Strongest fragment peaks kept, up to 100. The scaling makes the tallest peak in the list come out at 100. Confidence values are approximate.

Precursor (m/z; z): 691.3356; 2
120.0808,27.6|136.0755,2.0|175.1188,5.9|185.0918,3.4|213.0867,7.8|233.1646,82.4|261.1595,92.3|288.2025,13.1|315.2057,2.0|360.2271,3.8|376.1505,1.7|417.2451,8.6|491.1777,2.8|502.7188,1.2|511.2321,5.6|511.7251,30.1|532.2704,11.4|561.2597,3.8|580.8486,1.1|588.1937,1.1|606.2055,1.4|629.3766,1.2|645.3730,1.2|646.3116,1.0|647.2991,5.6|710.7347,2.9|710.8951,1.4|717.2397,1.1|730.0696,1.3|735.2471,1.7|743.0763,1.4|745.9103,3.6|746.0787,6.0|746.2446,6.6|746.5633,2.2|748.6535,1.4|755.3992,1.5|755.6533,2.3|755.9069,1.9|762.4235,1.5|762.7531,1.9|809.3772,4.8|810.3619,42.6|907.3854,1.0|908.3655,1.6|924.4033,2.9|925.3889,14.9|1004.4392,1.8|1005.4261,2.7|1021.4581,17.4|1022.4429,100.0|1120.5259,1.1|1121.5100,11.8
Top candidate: FLVPDYN[Deamidated]DEIR
Confidence: 99%
Modifications: deamidation on N7 | Molecular formula: C63H92N14O21 | Calculated mass: 1380.6561 Da | Cleavages seen: 9 of 10 | Source protein: KH domain-containing, RNA-binding, signal transduction-associated protein 2 (KHDRBS2, Q5VWX1) | Taxon: Homo sapiens | Residues whose order the peaks leave open: F1-L2
Marked peaks:
* 120.0808 = Imm-F
* 136.0755 = Imm-Y
* 175.1188 = y1
* 185.0918 = internal PD-CO
* 213.0867 = internal PD
* 233.1646 = a2
* 261.1595 = b2
* 288.2025 = y2
* 360.2271 = b3
* 376.1505 = internal PDY
* 417.2451 = y3
* 491.1777 = internal PDYN[Deamidated]
* 502.7188 = y8-H2O^2
* 511.7251 = y8^2
* 532.2704 = y4
* 561.2597 = y9^2
* 606.2055 = internal PDYN[Deamidated]D
* 647.2991 = y5
* 735.2471 = internal PDYN[Deamidated]DE
* 810.3619 = y6
* 907.3854 = y7-H2O
* 908.3655 = y7-NH3
* 925.3889 = y7
* 1004.4392 = y8-H2O
* 1022.4429 = y8
* 1121.5100 = y9

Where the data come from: This one is from Homo sapiens. Proteolysis: trypsin. How were the ions fragmented? By HCD.